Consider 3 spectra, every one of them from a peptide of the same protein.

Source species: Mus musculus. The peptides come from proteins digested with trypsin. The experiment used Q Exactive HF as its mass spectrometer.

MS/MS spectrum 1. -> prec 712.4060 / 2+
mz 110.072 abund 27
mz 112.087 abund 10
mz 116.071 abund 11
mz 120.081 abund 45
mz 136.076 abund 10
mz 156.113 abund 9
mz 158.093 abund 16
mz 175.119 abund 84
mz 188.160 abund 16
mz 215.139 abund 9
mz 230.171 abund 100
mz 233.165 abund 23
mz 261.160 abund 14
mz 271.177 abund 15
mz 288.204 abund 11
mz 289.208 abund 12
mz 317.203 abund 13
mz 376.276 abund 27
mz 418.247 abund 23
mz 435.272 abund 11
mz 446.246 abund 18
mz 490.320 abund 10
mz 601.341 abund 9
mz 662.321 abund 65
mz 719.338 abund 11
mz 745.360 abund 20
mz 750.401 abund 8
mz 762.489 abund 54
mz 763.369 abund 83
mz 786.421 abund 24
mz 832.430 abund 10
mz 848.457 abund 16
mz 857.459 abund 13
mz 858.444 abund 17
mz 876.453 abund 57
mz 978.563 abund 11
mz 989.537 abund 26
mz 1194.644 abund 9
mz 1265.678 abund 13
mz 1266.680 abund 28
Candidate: [TMT6plex]-SETDTIIFIR
Confidence: very strong
Assignments: y1+ +R (175.119), y2+ +I (288.204), y3+ +F (435.272), y6+ +TII (762.489), y8+ +TD (978.563), b1+ +[TMT6plex]-S (317.203), b2+ +E (446.246), b4+ +TD (662.321), b5+ +T (763.369), b6+ +I (876.453), b7+ +I (989.537), y1-NH3+ (158.093), y2-NH3+ (271.177), b5-H2O+ (745.360), b6-H2O+ (858.444), a1+ (289.208), a2+ (418.247), a6+ (848.457), internal-TI (215.139), internal-IF-CO (233.165), internal-IF (261.160), imm(R-NH3) (112.087), imm(F) (120.081), tag ion (230.171)

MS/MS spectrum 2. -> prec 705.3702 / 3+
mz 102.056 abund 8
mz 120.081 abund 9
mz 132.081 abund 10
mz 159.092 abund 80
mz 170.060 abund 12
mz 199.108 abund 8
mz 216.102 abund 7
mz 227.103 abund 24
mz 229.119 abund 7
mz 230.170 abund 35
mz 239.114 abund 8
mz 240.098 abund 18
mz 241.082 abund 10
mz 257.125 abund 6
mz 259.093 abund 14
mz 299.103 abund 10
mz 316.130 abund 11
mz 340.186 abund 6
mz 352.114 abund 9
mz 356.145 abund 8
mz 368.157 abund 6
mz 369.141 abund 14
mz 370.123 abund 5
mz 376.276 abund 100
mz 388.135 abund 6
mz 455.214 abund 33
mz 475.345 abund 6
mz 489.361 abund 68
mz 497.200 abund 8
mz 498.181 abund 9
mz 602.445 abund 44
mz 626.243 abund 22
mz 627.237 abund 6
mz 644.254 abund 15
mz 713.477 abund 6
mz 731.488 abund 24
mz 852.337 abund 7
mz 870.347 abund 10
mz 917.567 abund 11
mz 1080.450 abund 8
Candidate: QQEEEPEIDVWELLK[TMT6plex]
Confidence: very strong
Assignments: y1+ +K[TMT6plex] (376.276), y2+ +L (489.361), y3+ +L (602.445), y4+ +E (731.488), y5+ +W (917.567), b2+ +QQ (257.125), b5+ +EEE (644.254), b7+ +PE (870.347), y4-H2O+ (713.477), b2-H2O+ (239.114), b2-NH3+ (240.098), b3-H2O+ (368.157), b3-NH3+ (369.141), b4-H2O+ (497.200), b4-NH3+ (498.181), b5-H2O+ (626.243), b7-H2O+ (852.337), b9-H2O+ (1080.450), internal-EP-CO (199.108), internal-EP (227.103), internal-ID (229.119), internal-EE-H2O (241.082), internal-EE (259.093), internal-WE (316.130), internal-PEI (340.186), internal-EEP (356.145), internal-EEE-H2O (370.123), internal-EEE (388.135), internal-PEID (455.214), imm(E) (102.056), imm(W) (159.092), tag ion (230.170)

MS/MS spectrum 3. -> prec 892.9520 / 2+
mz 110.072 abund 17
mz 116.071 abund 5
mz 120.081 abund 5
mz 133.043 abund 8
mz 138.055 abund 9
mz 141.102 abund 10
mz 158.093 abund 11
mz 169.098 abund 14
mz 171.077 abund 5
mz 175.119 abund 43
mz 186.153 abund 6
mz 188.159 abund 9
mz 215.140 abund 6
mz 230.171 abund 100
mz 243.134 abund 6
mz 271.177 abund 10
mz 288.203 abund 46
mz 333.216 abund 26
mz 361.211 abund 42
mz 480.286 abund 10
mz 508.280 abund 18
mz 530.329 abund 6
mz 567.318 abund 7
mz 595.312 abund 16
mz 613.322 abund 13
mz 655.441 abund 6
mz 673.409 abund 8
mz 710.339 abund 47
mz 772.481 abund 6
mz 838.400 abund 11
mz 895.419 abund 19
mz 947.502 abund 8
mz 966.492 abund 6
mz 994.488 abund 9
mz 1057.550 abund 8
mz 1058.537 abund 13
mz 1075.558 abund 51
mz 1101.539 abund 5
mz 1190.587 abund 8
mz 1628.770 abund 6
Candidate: [TMT6plex]-MFSN[Deamidated]QGVC[Carbamidomethyl]TLEIR
Confidence: very strong
Assignments: y1+ +R (175.119), y2+ +I (288.203), y4+ +LE (530.329), y8+ (947.502), y9+ +Q (1075.558), y10+ +N[Deamidated] (1190.587), b1+ +[TMT6plex]-M (361.211), b2+ +F (508.280), b3+ +S (595.312), b4+ +N[Deamidated] (710.339), b5+ +Q (838.400), b6+ +G (895.419), b7+ +V (994.488), y1-NH3+ (158.093), y2-NH3+ (271.177), y9-H2O+ (1057.550), y9-NH3+ (1058.537), a1+ (333.216), a2+ (480.286), a3+ (567.318), a7+ (966.492), internal-TL (215.140), internal-LE (243.134), imm(F) (120.081), imm(C(cam)) (133.043), tag ion (230.171)

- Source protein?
  Myosin-binding protein C, slow-type (Mybpc1, A0A571BEN1).

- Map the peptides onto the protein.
  QQEEEPEIDVWELLK (188-202), SETDTIIFIR (859-868), MFSNQGVCTLEIR (1064-1076).

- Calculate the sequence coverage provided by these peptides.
  38 of 1139 residues covered (3%).